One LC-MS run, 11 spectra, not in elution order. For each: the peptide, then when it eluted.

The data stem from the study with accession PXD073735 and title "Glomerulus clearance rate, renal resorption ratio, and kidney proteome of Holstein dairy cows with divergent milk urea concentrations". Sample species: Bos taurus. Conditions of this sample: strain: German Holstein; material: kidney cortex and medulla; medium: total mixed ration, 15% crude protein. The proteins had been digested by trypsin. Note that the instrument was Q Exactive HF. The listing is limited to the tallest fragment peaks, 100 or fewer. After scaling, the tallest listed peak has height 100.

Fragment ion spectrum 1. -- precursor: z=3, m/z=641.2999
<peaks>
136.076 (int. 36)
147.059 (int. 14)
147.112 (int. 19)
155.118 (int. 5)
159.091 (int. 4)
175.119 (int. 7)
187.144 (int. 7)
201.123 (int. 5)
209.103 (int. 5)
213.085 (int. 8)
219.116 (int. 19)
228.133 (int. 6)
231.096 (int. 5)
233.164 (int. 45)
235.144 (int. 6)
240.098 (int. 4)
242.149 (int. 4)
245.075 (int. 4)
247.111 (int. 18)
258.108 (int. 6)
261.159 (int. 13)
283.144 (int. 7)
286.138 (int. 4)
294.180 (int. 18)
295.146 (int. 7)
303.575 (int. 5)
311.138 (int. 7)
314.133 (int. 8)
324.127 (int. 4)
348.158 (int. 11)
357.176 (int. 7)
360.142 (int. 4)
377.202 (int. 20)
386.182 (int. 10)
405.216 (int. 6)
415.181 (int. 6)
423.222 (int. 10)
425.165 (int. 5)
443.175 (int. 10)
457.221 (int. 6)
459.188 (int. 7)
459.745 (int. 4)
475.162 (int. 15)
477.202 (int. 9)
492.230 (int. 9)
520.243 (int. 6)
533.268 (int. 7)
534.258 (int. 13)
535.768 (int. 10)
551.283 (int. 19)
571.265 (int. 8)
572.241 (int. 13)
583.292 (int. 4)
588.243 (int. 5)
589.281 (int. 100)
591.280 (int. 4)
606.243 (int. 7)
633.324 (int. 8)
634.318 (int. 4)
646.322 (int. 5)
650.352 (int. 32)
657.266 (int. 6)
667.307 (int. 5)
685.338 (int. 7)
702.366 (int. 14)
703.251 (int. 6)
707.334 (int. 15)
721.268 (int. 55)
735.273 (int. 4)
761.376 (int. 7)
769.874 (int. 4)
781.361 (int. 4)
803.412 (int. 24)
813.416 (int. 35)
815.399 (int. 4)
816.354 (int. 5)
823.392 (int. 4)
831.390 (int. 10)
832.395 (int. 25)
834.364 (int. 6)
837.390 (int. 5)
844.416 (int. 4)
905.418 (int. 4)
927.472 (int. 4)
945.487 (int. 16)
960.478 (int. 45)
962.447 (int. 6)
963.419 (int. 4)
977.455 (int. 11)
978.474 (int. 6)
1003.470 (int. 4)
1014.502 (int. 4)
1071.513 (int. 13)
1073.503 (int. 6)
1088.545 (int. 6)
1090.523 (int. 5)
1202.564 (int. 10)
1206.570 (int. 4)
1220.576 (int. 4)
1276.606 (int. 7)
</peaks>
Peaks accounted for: b6 = 721.268, y7 = 960.478, imm. Y = 136.076, y6 = 813.416, y5 = 650.352, y1 = 147.112, y4 = 551.283, a2 = 219.116, y2 = 294.180, b2 = 247.111, y8-NH3 = 1071.513, y4-NH3 = 534.258, b3 = 348.158, y3 = 423.222, y8-H2O^2 = 535.768, b4 = 477.202, y5-NH3 = 633.324, internal DIQ = 357.176, b5 = 606.243, b4-H2O = 459.188, y4-H2O = 533.268, y8 = 1088.545, b6-H2O = 703.251, y3-H2O = 405.216, internal YVQE = 520.243, b7 = 834.364, b5-H2O = 588.243, b7-H2O = 816.354, internal TEE = 360.142
Peptide call: M[+15.9949]VTEEDIQFYVQEFK
Posterior probability: 99%
Probably co-isolated: LFTFHADIC[+71.0371]TLPDTEK (3+), giving b2 = 261.159, y3 = 377.202, y4 = 492.230, y5 = 589.281, y6 = 702.366, y7 = 803.412, b7 = 832.395, b8 = 945.487, y8 = 977.455, b10 = 1220.576, y11 = 1276.606
Elution time: 77.2 minutes

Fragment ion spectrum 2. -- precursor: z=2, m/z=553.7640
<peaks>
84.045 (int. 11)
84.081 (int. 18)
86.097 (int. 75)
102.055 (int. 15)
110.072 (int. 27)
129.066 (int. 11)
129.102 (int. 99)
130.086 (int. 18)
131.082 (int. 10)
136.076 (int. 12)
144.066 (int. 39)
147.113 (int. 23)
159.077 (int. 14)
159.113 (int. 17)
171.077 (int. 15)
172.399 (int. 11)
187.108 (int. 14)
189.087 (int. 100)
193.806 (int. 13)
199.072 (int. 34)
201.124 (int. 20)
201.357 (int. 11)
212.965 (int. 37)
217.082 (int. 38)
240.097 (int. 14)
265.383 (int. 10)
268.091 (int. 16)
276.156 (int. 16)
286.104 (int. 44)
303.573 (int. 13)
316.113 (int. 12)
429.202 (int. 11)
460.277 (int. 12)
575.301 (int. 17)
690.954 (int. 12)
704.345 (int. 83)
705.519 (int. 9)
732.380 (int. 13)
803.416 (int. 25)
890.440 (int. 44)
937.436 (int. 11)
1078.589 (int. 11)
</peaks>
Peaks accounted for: a2 = 189.087, y1-H2O = 129.102, y6 = 704.345, imm. L/I = 86.097, y8 = 890.440, b3-H2O = 286.104, b2 = 217.082, b2-H2O = 199.072, y7 = 803.416, y1 = 147.113, y1-NH3 = 130.086, imm. K-NH3 = 84.081, y5 = 575.301, internal SV-CO = 159.113, y2 = 276.156, imm. E = 102.055, internal SV = 187.108, y4 = 460.277, internal EDA = 316.113, imm. E-H2O = 84.045
Peptide call: DTSVEDALEK
Posterior probability: 99%
Elution time: 40.4 minutes

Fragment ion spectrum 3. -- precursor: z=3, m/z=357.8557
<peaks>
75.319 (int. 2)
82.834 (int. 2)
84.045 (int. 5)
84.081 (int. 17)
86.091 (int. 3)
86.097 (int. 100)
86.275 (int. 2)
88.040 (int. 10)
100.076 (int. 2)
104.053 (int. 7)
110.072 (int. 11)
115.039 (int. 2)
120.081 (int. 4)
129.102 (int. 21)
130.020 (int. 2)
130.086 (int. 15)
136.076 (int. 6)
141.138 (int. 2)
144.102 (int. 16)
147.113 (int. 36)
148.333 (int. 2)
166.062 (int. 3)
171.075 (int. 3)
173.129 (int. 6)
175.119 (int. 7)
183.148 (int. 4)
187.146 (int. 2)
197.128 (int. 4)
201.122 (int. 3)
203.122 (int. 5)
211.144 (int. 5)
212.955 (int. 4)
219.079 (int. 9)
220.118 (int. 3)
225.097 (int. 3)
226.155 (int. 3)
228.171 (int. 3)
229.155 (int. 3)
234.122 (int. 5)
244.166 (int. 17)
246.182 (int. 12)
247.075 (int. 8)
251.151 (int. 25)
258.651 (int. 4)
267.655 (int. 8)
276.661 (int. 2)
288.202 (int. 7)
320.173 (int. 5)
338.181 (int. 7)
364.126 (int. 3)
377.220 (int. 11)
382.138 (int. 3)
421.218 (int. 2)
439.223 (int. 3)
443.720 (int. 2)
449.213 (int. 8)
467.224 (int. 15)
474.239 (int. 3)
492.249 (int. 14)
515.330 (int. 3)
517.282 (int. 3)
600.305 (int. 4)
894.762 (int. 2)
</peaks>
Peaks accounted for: imm. L/I = 86.097, y1 = 147.113, b2 = 251.151, y1-H2O = 129.102, imm. K-NH3 = 84.081, y1-NH3 = 130.086, b4 = 467.224, y4 = 492.249, y2 = 246.182, y3 = 377.220, imm. H = 110.072, imm. D = 88.040, internal DM-CO = 219.079, b4-H2O = 449.213, internal DM = 247.075, imm. M = 104.053, b3 = 338.181, imm. E-H2O = 84.045, b3-H2O = 320.173, y2-H2O = 228.171, y2-NH3 = 229.155, y4-H2O = 474.239, internal HS = 225.097
Peptide call: LHSELDMVK
Posterior probability: 99%
Elution time: 33.5 minutes

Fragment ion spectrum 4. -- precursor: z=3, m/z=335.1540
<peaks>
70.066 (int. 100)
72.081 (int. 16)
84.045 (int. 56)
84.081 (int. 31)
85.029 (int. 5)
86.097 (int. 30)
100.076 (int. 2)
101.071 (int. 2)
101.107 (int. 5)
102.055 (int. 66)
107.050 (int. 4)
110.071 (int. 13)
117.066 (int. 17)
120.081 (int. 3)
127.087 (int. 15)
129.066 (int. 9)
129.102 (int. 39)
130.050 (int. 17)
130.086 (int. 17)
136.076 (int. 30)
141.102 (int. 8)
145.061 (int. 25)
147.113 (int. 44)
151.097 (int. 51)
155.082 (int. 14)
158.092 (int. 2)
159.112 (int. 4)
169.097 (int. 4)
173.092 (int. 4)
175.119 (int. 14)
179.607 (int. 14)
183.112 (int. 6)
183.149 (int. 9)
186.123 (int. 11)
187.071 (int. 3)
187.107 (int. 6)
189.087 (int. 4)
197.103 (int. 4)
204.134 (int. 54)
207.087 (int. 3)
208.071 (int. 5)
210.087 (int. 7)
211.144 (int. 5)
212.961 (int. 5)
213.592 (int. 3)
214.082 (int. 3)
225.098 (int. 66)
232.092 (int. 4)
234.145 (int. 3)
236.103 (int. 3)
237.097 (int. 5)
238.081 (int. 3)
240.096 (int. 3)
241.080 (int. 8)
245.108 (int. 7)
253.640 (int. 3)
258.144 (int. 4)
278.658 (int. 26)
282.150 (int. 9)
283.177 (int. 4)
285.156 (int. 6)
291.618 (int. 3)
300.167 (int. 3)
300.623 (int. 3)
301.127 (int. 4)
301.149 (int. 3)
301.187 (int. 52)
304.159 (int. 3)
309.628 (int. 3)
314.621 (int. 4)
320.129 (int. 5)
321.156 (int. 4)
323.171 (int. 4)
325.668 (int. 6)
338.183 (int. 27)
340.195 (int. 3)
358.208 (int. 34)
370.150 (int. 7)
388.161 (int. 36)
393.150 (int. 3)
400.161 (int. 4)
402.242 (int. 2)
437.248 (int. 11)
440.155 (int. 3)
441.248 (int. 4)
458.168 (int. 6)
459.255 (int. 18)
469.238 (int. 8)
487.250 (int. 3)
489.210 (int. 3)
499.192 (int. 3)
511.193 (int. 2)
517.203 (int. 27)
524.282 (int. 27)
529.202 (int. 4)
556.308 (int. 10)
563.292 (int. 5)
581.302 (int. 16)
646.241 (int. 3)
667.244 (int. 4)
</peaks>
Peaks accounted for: imm. P = 70.066, imm. E = 102.055, b2 = 225.098, imm. E-H2O = 84.045, y2 = 204.134, y3 = 301.187, y3^2 = 151.097, y1 = 147.113, y1-H2O = 129.102, b3 = 388.161, y4 = 358.208, imm. K-NH3 = 84.081, imm. Y = 136.076, b4 = 517.203, y1-NH3 = 130.086, internal GP-CO = 127.087, internal GP = 155.082, y4^2 = 179.607, imm. H = 110.071, y2-H2O = 186.123, y5-H2O = 469.238, b3-H2O = 370.150, y2-NH3 = 187.107, imm. K = 101.107, y3-H2O = 283.177, b5-H2O^2 = 314.621, a2 = 197.103, internal HY = 301.127, y4-H2O = 340.195, a4 = 489.210, internal EG = 187.071, b4-H2O = 499.192, y5 = 487.250, b5 = 646.241, b2-H2O = 207.087
Peptide call: SHYEEGPGK
Posterior probability: 99%
Elution time: 9.0 minutes

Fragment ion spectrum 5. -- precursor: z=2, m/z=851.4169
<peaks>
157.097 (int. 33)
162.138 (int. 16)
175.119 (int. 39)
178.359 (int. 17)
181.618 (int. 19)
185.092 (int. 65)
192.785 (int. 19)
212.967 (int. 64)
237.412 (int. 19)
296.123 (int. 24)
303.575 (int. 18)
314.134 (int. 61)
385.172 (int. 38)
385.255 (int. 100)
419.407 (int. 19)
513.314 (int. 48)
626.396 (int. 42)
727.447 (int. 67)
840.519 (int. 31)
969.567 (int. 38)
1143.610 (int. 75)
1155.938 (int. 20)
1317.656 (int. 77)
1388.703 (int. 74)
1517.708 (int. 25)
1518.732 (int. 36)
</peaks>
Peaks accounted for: y3 = 385.255, y10 = 1317.656, y9 = 1143.610, y11 = 1388.703, y6 = 727.447, b2 = 185.092, b3 = 314.134, y4 = 513.314, y5 = 626.396, y1 = 175.119, b4 = 385.172, y8 = 969.567, a2 = 157.097, y7 = 840.519, b3-H2O = 296.123
Peptide call: SPEAC[+71.0371]C[+71.0371]ELTLQPLR
Posterior probability: 99%
Elution time: 55.9 minutes

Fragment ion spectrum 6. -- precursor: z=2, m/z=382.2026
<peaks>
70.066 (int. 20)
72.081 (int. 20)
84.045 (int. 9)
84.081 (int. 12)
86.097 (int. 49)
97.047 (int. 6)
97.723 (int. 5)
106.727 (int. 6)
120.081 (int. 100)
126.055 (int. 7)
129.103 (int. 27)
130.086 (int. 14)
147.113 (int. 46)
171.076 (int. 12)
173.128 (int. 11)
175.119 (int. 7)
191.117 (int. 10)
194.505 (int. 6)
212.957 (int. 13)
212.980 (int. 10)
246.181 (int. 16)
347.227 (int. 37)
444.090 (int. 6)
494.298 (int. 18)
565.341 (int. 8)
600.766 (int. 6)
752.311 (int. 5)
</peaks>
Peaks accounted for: imm. F = 120.081, y1 = 147.113, y3 = 347.227, y1-H2O = 129.103, imm. V = 72.081, y4 = 494.298, y2 = 246.181, y1-NH3 = 130.086, a2 = 171.076, imm. K-NH3 = 84.081, a1 = 84.045, y5 = 565.341
Peptide call: [-17.0265]-QSAFTVK
Posterior probability: 99%
Elution time: 39.2 minutes

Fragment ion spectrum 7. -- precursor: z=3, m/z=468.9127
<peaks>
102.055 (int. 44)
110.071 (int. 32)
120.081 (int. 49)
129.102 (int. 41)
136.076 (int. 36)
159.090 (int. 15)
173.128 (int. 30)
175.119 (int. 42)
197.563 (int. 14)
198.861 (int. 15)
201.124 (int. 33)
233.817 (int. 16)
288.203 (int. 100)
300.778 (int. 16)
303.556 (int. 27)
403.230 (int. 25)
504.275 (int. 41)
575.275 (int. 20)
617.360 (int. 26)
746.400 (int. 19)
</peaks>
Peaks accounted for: y2 = 288.203, imm. E = 102.055, y1 = 175.119, y4 = 504.275, b2 = 201.124, a2 = 173.128, y5 = 617.360, y3 = 403.230, y6 = 746.400
Peptide call: VTSLEEELTDLR
Posterior probability: 99%
Elution time: 68.0 minutes

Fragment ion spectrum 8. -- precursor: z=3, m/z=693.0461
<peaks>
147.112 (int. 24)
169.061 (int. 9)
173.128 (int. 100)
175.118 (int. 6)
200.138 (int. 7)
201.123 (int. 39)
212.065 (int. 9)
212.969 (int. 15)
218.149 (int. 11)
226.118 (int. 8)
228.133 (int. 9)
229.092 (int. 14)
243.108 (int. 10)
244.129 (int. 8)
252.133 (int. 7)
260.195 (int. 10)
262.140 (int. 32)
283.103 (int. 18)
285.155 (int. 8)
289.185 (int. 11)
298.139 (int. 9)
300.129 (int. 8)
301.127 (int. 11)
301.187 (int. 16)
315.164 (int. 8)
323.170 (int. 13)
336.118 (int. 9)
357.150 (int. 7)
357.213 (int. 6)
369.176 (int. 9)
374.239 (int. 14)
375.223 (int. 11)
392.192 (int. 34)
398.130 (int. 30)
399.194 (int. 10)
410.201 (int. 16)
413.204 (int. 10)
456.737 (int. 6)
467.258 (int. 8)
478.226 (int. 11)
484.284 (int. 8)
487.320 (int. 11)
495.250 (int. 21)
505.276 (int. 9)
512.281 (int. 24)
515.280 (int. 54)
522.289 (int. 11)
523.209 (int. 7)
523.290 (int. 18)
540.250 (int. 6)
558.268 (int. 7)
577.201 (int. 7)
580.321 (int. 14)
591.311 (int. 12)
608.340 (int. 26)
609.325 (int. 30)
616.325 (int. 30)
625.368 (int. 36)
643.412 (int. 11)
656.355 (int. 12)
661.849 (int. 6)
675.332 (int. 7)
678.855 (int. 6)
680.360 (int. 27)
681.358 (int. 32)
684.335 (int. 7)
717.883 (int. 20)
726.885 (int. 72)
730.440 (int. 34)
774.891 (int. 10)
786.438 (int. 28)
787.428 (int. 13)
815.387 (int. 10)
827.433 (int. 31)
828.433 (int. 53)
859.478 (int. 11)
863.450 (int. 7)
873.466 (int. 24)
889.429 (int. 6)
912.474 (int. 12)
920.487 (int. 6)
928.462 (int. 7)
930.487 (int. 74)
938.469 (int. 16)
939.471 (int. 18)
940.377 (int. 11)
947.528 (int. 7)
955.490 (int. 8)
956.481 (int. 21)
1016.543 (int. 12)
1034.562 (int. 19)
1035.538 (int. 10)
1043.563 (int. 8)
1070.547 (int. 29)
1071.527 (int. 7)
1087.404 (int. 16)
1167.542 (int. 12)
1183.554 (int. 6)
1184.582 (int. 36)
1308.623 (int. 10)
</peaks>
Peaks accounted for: y10 = 930.487, y16^2 = 726.885, y5 = 515.280, y2-NH3 = 201.123, b6 = 625.368, y6 = 616.325, y8 = 786.438, b6-NH3 = 608.340, y9 = 873.466, y1 = 147.112, b5 = 512.281, b5-NH3 = 495.250, y16-H2O^2 = 717.883, b11 = 1034.562, internal PPGAS = 410.201, internal PPGA = 323.170, b11-H2O = 1016.543, y10-H2O = 912.474, y11^2 = 522.289, y3 = 289.185, y2 = 218.149, internal GNQV = 399.194, internal PEA = 298.139, internal PEAA = 369.176, internal PGA = 226.118, y11 = 1043.563, a5 = 484.284, internal GNQ = 300.129, b3 = 285.155, b10 = 947.528, internal PPG = 252.133, y2-H2O = 200.138, y10-H2O^2 = 456.737
Peptide call: IGNQVLPPGASLGSGLTPEAAK
Posterior probability: 99%
Probably co-isolated: SLNNQFASFIDK (2+), giving y2 = 262.140, b3 = 315.164, y3 = 375.223, y5 = 609.325, y6 = 680.360, y8 = 955.490
Elution time: 61.5 minutes

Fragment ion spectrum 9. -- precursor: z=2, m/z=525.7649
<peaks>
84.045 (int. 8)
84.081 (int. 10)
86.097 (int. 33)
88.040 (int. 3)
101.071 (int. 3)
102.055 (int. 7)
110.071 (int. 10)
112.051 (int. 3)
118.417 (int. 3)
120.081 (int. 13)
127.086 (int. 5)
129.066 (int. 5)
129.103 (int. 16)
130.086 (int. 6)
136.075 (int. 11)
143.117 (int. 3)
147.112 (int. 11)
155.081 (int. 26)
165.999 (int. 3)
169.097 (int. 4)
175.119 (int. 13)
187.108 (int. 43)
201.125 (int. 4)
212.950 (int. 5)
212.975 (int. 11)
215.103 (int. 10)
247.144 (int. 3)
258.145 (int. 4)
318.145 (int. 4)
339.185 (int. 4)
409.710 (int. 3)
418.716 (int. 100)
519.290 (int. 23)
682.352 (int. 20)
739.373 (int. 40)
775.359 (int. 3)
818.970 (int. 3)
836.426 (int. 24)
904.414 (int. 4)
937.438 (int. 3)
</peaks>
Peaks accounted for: y8^2 = 418.716, a2 = 187.108, y7 = 739.373, imm. L/I = 86.097, internal PG = 155.081, y8 = 836.426, y5 = 519.290, y6 = 682.352, y1 = 175.119, imm. Y = 136.075, b2 = 215.103, internal PG-CO = 127.086, internal PGY = 318.145, internal GSL = 258.145, internal SL = 201.125, y8-H2O^2 = 409.710, a1 = 88.040
Peptide call: DVPGYGSLSR
Posterior probability: 99%
Elution time: 41.2 minutes

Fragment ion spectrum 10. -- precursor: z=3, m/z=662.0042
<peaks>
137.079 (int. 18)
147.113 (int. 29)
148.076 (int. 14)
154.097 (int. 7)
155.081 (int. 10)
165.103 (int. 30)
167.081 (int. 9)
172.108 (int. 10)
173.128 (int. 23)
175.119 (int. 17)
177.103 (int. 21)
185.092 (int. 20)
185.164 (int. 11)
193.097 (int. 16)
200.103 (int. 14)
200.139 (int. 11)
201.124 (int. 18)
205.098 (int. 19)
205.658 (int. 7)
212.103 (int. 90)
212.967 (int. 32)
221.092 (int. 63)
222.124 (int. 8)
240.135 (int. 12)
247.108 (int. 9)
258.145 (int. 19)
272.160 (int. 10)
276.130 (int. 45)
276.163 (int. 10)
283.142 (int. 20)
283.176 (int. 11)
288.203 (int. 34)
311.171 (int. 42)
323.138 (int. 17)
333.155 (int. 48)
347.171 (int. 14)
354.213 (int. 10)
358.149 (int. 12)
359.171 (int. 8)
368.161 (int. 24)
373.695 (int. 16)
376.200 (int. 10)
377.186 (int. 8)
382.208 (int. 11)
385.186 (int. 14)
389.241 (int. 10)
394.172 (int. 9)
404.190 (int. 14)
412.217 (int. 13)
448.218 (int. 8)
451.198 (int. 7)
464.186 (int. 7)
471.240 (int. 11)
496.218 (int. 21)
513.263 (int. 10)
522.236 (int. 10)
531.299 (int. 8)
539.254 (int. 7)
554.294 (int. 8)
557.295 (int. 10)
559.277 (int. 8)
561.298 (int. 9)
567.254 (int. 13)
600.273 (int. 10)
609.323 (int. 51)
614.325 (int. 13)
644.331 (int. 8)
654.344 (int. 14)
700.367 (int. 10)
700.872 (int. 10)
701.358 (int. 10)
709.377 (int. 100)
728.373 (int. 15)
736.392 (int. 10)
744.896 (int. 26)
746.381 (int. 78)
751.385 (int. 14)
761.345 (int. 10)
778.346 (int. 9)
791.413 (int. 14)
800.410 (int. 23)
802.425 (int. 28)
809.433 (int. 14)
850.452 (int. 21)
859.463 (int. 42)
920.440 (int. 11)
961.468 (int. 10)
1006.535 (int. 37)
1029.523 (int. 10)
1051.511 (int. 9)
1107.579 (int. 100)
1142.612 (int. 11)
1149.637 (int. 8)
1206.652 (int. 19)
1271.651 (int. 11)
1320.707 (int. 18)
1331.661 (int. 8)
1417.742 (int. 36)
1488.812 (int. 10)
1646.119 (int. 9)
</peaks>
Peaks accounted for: y9 = 1107.579, y12^2 = 709.377, internal PN = 212.103, y6 = 746.381, b2 = 221.092, y5 = 609.323, internal GFQ = 333.155, y7 = 859.463, internal PNV = 311.171, y8 = 1006.535, y12 = 1417.742, y1 = 147.113, y13^2 = 744.896, b3 = 368.161, y14-NH3^2 = 800.410, internal VT-CO = 173.128, b4 = 496.218, internal GF-CO = 177.103, internal APN = 283.142, y2-H2O = 258.145, y10 = 1206.652, internal GF = 205.098, internal VT = 201.124, y11 = 1320.707, y6^2 = 373.695, a2 = 193.097, y6-H2O = 728.373, internal GFQA = 404.190, internal FQA = 347.171, internal QA = 200.103, b5 = 567.254, internal PNVT = 412.217, internal HGY = 358.149, internal APNV = 382.208, internal QA-CO = 172.108, y12-H2O^2 13C = 700.872, y3 = 389.241, y12-H2O^2 = 700.367, b7 = 778.346, y9^2 = 554.294
Peptide call: YGFQAPNVTFIHGYIEK
Posterior probability: 99%
Elution time: 66.7 minutes

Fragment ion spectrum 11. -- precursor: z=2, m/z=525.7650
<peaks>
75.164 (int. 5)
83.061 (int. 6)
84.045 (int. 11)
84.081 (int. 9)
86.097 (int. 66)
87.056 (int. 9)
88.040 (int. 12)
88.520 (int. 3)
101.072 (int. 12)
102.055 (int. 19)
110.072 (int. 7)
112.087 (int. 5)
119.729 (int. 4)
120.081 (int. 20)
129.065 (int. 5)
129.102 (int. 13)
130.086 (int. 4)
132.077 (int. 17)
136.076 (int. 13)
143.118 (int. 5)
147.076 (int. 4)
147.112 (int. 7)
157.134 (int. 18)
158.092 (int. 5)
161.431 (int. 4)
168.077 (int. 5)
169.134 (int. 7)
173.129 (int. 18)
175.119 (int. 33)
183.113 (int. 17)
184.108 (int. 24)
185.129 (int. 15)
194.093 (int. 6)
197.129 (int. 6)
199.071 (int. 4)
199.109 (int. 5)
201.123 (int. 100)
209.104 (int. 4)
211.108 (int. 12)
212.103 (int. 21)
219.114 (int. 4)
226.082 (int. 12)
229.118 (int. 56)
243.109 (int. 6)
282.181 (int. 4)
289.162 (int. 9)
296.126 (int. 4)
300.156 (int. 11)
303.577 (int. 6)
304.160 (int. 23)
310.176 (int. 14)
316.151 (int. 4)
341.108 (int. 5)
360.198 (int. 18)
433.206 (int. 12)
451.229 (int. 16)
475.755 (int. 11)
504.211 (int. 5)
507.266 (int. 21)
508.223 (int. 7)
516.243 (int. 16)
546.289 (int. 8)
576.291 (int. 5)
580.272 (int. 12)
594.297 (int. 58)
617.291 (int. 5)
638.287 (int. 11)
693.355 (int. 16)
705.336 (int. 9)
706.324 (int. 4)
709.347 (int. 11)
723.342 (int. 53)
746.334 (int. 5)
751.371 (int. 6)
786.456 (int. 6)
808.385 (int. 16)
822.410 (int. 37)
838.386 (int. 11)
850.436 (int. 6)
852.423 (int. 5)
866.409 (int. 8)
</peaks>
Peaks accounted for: a2 = 201.123, y5 = 594.297, b2 = 229.118, y6 = 723.342, y7 = 822.410, y1 = 175.119, y4 = 507.266, imm. F = 120.081, a1 = 102.055, y3 = 360.198, b3-H2O = 310.176, b2-H2O = 211.108, imm. E-H2O = 84.045, y6-H2O = 705.336, imm. N = 87.056, y2 = 289.162, y5-H2O = 576.291, imm. R-NH3 = 112.087, y1-NH3 = 158.092, internal VES = 316.151, internal FA = 219.114
Peptide call: EVVESFANR
Posterior probability: 99%
Probably co-isolated: NQDLEFER (2+), giving b2 = 243.109, y2 = 304.160, y3 = 451.229, y4 = 580.272, y5 = 693.355, y6 = 808.385
Elution time: 35.1 minutes